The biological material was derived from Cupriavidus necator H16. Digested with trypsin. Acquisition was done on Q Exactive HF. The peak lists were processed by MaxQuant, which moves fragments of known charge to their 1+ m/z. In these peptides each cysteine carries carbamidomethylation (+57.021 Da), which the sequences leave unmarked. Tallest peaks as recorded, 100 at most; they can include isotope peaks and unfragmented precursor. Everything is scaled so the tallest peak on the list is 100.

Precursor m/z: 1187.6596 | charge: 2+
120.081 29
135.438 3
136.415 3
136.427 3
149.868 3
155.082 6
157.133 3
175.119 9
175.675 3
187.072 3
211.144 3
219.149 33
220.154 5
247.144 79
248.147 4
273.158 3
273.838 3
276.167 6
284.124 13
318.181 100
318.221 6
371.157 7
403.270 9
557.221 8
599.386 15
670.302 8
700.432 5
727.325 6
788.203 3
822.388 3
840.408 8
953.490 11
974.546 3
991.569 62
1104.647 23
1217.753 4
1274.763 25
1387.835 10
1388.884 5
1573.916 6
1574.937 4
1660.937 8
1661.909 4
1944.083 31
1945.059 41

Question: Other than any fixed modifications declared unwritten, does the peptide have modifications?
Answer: Modifications to report: none.

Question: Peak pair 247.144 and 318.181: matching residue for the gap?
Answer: A residue mass of 71.037, that of alanine (A), matches the observed gap of 71.037.

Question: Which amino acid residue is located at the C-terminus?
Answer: The residue is arginine (R).

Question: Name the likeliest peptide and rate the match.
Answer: FVALPGESGELGILPGHTPLITR (very high, 99%)

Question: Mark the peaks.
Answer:
- 120.081: immonium F
- 155.082: int PG
- 175.119: y(1)
- 187.072: int GE
- 211.144: int LP
- 219.149: a(2)
- 220.154: a(2)+i
- 247.144: b(2)
- 248.147: b(2)+i
- 276.167: y(2)
- 284.124: int PGE
- 318.181: b(3)
- 371.157: int PGES
- 557.221: int PGESGE
- 599.386: y(5)
- 700.432: y(6)
- 840.408: b(9)-H2O
- 974.546: y(9)-NH3
- 991.569: y(9)
- 1104.647: y(10)
- 1217.753: y(11)
- 1274.763: y(12)
- 1387.835: y(13)
- 1573.916: y(15)
- 1660.937: y(16)
- 1944.083: y(19)

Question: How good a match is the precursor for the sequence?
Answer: Calculated m/z 1187.6601 implies an error of -0.4 ppm.

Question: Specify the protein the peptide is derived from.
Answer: ATP synthase epsilon chain (atpC, Q0K5M8), residues 22 to 44.

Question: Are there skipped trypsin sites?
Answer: No.

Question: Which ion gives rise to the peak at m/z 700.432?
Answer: The identity of the m/z 700.432 peak is y(6): the last 6 residues (TPLITR), charge 1+.